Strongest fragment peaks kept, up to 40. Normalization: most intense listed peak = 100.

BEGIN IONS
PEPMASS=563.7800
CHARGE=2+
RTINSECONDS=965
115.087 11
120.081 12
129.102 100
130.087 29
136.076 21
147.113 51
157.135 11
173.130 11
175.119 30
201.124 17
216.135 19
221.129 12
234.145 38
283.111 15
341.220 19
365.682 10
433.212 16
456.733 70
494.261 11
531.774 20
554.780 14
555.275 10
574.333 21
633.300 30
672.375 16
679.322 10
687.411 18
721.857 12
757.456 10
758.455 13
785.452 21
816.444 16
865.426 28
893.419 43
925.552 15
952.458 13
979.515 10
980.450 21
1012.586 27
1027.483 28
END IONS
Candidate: VDDRFPYSK
Conf.: almost certain
Mass error: -0.0 ppm
Share of listed intensity explained: 60%
Backbone bonds with an ion: 6 of 8
Taxon: Methanococcus maripaludis
Ions assigned: 129.102 y1-H2O | 456.733 y7++ | 147.113 y1 | 893.419 b7 | 234.145 y2 | 633.300 b5 | 130.087 y1-NH3 | 865.426 a7 | 1027.483 y8 | 136.076 imm(Y) | 980.450 b8 | 216.135 y2-H2O | 554.780 parent-H2O++ | 952.458 a8 | 120.081 imm(F) | 494.261 y4 | 365.682 b6++

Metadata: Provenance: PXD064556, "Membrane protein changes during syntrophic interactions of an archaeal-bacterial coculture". The study covers Nitratidesulfovibrio vulgaris str. Hildenborough and Methanococcus maripaludis S2. For digestion, trypsin was used. Fragmentation was carried out by HCD, with Orbitrap Exploris 480 as the instrument.